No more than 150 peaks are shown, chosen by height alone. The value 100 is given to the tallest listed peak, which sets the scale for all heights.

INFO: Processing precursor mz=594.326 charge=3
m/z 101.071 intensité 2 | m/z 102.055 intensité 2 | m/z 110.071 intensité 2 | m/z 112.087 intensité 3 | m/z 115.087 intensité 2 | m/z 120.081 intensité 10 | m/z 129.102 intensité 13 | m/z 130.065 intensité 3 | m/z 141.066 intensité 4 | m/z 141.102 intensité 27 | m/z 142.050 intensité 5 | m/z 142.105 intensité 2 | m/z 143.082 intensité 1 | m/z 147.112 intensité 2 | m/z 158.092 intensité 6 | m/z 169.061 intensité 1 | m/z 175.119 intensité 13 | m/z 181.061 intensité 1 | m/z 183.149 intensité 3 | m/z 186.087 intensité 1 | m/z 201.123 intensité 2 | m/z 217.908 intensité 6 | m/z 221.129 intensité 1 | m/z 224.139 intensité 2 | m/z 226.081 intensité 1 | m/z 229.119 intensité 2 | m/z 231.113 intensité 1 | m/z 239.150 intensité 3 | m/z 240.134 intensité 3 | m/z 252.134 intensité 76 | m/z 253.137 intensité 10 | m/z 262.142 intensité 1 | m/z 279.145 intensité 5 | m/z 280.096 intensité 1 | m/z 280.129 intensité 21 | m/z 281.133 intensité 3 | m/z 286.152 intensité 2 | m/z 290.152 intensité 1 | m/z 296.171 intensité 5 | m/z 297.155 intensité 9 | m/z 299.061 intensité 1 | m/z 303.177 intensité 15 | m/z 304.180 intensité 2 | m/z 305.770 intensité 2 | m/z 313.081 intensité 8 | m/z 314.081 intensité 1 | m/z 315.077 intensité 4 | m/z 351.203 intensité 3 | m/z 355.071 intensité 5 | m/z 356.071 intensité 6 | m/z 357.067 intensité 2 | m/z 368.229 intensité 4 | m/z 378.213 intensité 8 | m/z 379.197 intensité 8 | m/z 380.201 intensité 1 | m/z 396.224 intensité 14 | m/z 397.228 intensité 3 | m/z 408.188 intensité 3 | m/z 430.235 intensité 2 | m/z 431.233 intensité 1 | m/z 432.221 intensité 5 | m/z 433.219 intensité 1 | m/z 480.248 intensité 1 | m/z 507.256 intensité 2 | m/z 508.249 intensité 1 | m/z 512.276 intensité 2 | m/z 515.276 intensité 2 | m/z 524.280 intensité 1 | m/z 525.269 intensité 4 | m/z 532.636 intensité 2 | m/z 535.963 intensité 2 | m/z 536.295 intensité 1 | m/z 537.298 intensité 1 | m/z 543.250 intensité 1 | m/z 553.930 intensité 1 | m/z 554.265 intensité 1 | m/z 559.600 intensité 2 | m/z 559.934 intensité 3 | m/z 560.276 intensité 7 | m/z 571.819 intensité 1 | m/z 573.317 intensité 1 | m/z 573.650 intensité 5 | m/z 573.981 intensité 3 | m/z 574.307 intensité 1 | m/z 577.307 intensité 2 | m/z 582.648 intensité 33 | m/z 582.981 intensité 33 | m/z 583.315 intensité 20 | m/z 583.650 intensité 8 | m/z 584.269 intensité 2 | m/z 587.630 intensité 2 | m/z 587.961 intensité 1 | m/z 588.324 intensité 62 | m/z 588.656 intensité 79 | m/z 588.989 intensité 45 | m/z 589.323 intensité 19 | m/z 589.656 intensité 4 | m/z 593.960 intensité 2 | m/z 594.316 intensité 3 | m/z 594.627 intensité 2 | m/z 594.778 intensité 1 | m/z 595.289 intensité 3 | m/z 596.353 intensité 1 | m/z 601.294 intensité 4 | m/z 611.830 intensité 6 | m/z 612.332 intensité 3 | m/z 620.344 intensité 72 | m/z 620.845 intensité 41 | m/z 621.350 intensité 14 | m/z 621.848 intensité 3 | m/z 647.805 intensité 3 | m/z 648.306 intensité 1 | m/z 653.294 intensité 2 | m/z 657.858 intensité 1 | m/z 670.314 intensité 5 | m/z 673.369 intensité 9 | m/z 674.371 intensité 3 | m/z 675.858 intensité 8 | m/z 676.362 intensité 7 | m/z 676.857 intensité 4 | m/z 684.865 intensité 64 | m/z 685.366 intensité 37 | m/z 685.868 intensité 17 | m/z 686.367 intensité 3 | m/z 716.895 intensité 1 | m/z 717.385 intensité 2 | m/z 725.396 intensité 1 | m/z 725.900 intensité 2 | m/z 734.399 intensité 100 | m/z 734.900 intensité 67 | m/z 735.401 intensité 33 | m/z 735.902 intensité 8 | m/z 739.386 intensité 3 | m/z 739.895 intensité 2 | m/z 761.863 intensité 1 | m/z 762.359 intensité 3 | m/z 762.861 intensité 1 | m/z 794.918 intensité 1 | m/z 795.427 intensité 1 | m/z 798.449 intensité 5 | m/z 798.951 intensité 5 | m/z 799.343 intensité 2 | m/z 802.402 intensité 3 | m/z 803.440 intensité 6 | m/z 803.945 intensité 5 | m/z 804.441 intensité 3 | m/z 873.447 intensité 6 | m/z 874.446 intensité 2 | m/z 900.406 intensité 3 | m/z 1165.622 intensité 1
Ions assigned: y1 +R (175.119), y3 +GA (303.177), y4 +E (432.221), y5 +Q (560.276), y6 +L (673.369), y7 +E (802.402), y8 +A (873.447), y9++ +R (515.276), y10++ +L (571.819), y11++ +P (620.344), y12++ +E (684.865), y13++ +V (734.399), y14++ +K (798.449), y14+++ (532.636), b1 +[Carbamidomethyl]-Q (186.087), y3-NH3 (286.152), y5-NH3 (543.250), y11-NH3++ (611.830), y12-H2O++ (675.858), y13-H2O++ (725.396), b2-H2O (296.171), b2-NH3 (297.155), b3-NH3 (396.224), b4-H2O (524.280), b4-NH3 (525.269), b14-H2O++ (794.918), b14-NH3++ (795.427), a1 (158.092), precursor-H2O+++ (588.324), precursor-NH3+++ (588.656), int. VE-CO (201.123), int. VE (229.119), imm Q (101.071), imm E (102.055), imm R-NH3 (112.087), y3 isotope (304.180), b3-NH3 isotope (397.228), precursor-NH3+++ isotope (588.989), precursor-NH3+++ 2nd isotope (589.323), precursor-NH3+++ 3rd isotope (589.656), y11-NH3++ isotope (612.332), y11++ isotope (620.845), y11++ 2nd isotope (621.350), y11++ 3rd isotope (621.848), y6 isotope (674.371), y12-H2O++ isotope (676.362), y12++ isotope (685.366), y12++ 2nd isotope (685.868), y12++ 3rd isotope (686.367), y13-H2O++ isotope (725.900), y13++ isotope (734.900), y13++ 2nd isotope (735.401), y13++ 3rd isotope (735.902), y14++ isotope (798.951), y8 isotope (874.446)
Peptide: [Carbamidomethyl]-QKVEPLRAELQEGAR, probability 70% / QK[Carbamidomethyl]VEPLRAELQEGAR, probability 5%
Neutral mass: 1779.956 Da

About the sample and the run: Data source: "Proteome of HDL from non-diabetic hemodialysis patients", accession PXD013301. Source organism: Homo sapiens. The study characterises the protein composition of HDL particles isolated from plasma of non-diabetic hemodialysis patients and compares it with HDL from healthy potential kidney donors. Label-free quantification identifies HDL proteins that are more or less abundant in hemodialysis patients. Sample conditions: material: HDL from plasma; clinical group: healthy control (potential kidney donor). Proteins were digested with trypsin. The peptides were measured on Q Exactive.